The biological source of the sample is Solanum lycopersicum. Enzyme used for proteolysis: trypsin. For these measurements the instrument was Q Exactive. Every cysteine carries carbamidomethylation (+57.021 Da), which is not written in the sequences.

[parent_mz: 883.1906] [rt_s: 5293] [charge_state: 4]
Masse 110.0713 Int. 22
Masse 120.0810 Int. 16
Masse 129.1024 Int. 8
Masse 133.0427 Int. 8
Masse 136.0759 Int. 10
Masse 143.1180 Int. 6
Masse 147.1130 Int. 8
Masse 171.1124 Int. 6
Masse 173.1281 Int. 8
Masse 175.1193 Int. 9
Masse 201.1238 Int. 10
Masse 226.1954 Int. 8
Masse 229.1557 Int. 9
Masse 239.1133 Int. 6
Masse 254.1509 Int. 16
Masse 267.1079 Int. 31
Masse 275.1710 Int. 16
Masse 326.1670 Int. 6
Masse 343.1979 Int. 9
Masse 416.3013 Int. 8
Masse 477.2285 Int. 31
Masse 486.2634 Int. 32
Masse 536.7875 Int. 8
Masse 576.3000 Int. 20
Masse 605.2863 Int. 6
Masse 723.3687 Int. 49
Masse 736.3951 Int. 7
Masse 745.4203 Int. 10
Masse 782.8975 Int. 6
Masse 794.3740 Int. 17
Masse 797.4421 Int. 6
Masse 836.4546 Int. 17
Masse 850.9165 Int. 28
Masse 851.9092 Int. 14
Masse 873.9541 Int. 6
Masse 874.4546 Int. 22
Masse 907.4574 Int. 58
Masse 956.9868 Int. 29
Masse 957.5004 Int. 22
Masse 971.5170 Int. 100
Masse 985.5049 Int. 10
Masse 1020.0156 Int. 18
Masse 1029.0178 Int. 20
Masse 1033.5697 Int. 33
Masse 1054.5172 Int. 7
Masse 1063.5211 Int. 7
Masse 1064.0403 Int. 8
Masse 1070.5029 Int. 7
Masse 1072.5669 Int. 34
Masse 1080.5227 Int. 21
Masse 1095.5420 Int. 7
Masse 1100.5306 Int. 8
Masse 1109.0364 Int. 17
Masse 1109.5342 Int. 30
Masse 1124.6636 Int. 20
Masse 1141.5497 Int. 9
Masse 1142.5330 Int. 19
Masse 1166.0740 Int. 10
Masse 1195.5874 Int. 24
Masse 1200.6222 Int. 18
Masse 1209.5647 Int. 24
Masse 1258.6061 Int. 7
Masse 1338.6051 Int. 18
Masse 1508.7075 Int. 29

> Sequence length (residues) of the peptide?
Residues: 30.

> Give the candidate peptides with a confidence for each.
HELGMNYNFIRPDLIVGSCLQTPEDVDKLR [0.99]

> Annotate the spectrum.
110.0713	imm. H
120.0810	imm. F
133.0427	imm. C(cam)
136.0759	imm. Y
143.1180	internal LG-CO
171.1124	internal LG
175.1193	y1
239.1133	a2
267.1079	b2
343.1979	internal LQT
416.3013	y3
486.2634	y8^2
536.7875	y9^2
745.4203	y6
794.3740	b13^2
850.9165	b14^2
874.4546	y7
907.4574	b15^2
956.9868	b16^2
971.5170	y8
985.5049	b17^2
1020.0156	b18-H2O^2
1029.0178	b18^2
1072.5669	y9
1100.5306	b19-NH3^2
1109.0364	b19^2
1109.5342	b19^2 M+1
1200.6222	y10

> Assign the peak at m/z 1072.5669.
Peak at m/z 1072.5669, assigned y9: the last 9 residues (TPEDVDKLR), charge 1+.

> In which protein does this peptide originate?
Dual specificity protein phosphatase 4 (A0A3Q7GDX9), residues 84 to 113; the same sequence is also encoded elsewhere (other genes: 1).

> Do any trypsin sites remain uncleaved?
Yes, 1: after K28.